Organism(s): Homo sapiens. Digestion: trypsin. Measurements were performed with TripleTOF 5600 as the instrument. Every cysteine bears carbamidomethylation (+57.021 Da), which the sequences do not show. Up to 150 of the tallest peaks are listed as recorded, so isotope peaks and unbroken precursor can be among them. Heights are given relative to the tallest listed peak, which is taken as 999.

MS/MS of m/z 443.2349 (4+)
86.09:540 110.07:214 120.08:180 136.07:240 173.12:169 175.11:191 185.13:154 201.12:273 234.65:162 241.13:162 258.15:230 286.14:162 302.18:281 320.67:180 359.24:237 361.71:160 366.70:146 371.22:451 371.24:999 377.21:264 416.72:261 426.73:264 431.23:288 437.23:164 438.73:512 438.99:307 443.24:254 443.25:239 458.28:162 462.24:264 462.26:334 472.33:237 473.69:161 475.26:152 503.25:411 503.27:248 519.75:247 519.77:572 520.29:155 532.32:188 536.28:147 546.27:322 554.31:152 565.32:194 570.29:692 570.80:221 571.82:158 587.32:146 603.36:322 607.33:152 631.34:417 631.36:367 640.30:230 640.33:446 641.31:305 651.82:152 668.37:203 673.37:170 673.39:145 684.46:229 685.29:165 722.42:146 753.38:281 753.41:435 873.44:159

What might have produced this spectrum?
* TRLPYTDAVLHEAQR, 99%

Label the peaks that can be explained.
503.25: y4, 640.33: y5 +H, 320.67: y5^2+, 753.41: y6 +L, 377.21: y6^2+, 426.73: y7^2+ +V, 462.26: y8^2+ +A, 519.77: y9^2+ +D, 570.29: y10^2+ +T, 651.82: y11^2+ +Y, 258.15: b2 +TR, 371.24: b3 +L, 234.65: b4^2+ +P, 631.36: b5 +Y, 366.70: b6^2+ +T, 241.13: b2-NH3, 438.73: prec-H2O^4+, 438.99: prec-NH3^4+, 443.24: prec^4+, 475.26: int LPYT, 86.09: imm L/I

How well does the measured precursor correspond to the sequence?
By calculation the m/z is 443.2378, which means an error of -6.5 ppm.